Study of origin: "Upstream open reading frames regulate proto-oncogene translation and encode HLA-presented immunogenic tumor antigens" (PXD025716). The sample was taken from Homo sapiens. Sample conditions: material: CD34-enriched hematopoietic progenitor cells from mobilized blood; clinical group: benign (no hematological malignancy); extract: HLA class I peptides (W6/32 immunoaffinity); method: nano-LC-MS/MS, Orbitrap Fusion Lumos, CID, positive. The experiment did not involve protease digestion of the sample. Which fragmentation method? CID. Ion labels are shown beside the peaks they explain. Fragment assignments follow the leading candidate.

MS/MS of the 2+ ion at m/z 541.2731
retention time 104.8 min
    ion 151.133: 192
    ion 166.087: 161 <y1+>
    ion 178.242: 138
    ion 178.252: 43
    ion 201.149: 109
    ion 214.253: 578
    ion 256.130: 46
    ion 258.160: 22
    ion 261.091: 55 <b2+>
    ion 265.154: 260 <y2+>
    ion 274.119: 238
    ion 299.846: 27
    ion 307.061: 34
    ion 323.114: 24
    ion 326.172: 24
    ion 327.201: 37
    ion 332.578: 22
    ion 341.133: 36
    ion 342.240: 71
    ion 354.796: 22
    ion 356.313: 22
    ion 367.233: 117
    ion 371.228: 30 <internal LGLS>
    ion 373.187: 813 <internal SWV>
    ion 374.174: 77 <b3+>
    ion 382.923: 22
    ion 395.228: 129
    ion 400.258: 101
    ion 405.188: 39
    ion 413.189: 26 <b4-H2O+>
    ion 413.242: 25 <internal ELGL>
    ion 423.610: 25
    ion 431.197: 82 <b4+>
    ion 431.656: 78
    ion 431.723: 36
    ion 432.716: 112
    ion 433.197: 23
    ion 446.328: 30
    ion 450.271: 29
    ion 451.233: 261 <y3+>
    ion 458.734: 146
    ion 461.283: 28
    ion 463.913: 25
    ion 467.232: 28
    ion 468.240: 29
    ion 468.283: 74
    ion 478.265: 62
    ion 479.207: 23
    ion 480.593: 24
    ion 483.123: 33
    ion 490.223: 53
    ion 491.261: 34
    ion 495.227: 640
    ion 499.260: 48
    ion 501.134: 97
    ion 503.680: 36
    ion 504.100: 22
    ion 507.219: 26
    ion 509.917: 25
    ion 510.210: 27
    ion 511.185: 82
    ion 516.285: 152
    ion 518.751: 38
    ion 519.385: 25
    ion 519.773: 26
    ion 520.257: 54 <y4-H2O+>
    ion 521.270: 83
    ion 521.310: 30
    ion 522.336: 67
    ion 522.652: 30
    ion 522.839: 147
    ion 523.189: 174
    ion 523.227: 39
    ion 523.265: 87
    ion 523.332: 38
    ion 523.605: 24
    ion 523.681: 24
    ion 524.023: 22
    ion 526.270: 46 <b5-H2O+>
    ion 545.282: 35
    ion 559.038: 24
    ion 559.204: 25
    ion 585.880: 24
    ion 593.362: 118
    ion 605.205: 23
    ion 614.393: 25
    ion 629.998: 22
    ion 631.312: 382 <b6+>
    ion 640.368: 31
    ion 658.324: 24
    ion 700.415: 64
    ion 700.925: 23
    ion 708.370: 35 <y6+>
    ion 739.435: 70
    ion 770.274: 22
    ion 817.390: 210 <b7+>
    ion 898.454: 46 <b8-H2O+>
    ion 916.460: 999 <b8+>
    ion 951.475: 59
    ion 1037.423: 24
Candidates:
1. MELGLSWVF [high, 99%]
PTMs: none
Chemical formula: C52H76N10O13S
Precursor mass error: +0.2 ppm
Explained intensity: 39%
Bonds covered: 6 of 8
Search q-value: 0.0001
Measured neutral mass: 1080.532 Da